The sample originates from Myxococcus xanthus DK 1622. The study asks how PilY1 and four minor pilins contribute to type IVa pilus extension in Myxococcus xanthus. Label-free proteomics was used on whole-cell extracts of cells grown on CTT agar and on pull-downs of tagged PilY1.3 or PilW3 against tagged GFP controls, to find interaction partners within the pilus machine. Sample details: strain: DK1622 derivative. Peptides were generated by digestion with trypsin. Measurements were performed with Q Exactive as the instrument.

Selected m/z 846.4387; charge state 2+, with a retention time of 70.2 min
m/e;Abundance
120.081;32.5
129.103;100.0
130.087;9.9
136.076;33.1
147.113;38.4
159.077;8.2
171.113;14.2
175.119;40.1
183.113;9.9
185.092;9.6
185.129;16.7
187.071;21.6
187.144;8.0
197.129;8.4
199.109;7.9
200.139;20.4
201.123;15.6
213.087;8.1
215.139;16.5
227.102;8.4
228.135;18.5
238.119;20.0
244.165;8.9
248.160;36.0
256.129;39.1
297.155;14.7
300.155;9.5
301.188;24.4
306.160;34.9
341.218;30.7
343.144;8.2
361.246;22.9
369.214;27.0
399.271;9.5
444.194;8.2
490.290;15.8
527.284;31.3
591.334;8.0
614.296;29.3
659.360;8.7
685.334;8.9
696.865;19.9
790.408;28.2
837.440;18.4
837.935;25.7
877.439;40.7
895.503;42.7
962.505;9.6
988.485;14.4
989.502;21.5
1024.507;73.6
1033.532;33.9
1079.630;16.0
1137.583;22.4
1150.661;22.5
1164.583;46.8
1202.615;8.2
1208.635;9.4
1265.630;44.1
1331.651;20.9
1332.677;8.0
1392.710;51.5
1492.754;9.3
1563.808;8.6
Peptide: DAIPSAIFSGTSEIQR, fairly high
PTMs: none | Elemental formula: C73H118N20O26 | Mass error: +6.0 ppm | Share of listed intensity explained: 34% | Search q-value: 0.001 | Organism: Myxococcus xanthus | Observed mass: 1690.863 Da | Order not fixed by the main ion series: D1-A2, P4-S5, G10-Q15
Fragment ions:
ion	m/z
y1 +R	175.119
y7	790.408
y8 +S	877.439
y9 +F	1024.507
y10 +I	1137.583
y11 +A	1208.635
y13 +PS	1392.710
y13 2+	696.865
b2 +DA	187.071
b3 +I	300.155
a2	159.077
p-H2O 2+	837.440
internal-PSA-H2O	238.119
internal-PSA	256.129
internal-AIPS	369.214
immonium F	120.081
p-H2O 2+ isotope	837.935